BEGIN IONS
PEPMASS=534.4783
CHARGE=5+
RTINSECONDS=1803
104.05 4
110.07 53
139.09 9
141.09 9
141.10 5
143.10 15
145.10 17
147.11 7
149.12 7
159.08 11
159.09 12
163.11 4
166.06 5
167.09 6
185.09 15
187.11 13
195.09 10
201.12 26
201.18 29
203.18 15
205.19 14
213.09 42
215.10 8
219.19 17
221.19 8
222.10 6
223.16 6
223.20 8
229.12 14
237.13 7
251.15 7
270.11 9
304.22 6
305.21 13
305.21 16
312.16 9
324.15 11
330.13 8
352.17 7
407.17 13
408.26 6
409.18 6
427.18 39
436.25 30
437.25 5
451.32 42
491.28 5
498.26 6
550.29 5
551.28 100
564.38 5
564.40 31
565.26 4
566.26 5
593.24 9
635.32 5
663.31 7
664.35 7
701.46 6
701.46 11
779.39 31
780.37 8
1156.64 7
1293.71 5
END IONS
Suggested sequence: [+304.2054]-MDIDAPDVDVHGPDWHLK[+304.2054] (prob. 99%)
Calculated mass: 2667.3576 Da; Mass error: -0.9 ppm; Share of listed intensity explained: 49%; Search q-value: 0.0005; Protein's organism: Felis catus; Measured neutral mass: 2667.355 Da
Fragment annotation: M immonium (104.05); H immonium (110.07); W immonium (159.09); int. GPD (270.11); cleaved tag (305.21); int. PDV (312.16); int. HGPD (407.17); a1+ (408.26); int. PDVD (427.18); b1+ (436.25); y1+ (451.32); b2+ (551.28); y2+ (564.40); int. PDVDVH (663.31); b3+ (664.35); y3+ (701.46); b4+ (779.39); y7+ (1156.64); y8+ (1293.71)

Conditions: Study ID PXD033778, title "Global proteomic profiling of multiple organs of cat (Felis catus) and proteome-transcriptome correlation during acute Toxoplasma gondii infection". Origin (species): Felis catus. Experimental condition: time: 7 days post-infection. Proteins were subjected to digestion with trypsin. MS used: TripleTOF 5600.